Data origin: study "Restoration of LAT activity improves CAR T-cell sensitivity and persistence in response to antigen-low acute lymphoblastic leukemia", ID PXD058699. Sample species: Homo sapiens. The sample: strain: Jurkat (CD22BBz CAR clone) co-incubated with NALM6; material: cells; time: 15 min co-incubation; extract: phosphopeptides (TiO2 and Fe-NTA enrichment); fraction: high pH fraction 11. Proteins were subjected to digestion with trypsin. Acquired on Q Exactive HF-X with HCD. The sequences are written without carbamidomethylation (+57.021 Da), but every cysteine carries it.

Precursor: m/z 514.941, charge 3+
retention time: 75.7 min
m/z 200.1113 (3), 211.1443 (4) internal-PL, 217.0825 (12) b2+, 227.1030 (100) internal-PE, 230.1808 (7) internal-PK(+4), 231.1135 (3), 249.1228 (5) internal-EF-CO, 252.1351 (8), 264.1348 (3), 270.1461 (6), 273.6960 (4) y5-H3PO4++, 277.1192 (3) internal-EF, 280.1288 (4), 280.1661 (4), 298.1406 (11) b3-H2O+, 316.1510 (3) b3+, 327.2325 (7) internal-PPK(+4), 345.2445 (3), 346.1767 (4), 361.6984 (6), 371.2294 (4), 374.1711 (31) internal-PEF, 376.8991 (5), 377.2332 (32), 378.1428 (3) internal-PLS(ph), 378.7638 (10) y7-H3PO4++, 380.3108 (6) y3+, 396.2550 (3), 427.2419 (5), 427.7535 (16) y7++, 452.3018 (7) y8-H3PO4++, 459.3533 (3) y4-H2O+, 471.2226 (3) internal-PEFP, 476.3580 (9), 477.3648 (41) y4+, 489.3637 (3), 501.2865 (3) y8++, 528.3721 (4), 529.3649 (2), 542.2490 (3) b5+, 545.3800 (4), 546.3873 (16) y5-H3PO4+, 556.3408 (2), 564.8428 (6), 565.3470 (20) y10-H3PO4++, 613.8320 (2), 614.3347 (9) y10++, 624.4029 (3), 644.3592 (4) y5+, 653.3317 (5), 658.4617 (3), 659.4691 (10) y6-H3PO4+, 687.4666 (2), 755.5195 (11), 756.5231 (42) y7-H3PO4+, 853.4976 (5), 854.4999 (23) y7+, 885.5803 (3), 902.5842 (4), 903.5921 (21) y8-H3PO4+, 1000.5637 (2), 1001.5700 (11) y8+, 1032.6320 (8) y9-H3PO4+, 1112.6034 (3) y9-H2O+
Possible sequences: {"ESVPEFPLS(ph)PPK(+4)K(+4)": "very strong, 99%"}
Modified residues: phosphorylation on S9, a SILAC label on K12 and a SILAC label on K13 | Calculated monoisotopic mass: 1541.7982 Da | Share of listed intensity explained: 73% | Cleavages seen: 7 of 12 | Species: Homo sapiens | Measured neutral mass: 1541.801 Da | Stretches of unproven order: E1-S2, P4-E5, P7-L8, P11-K13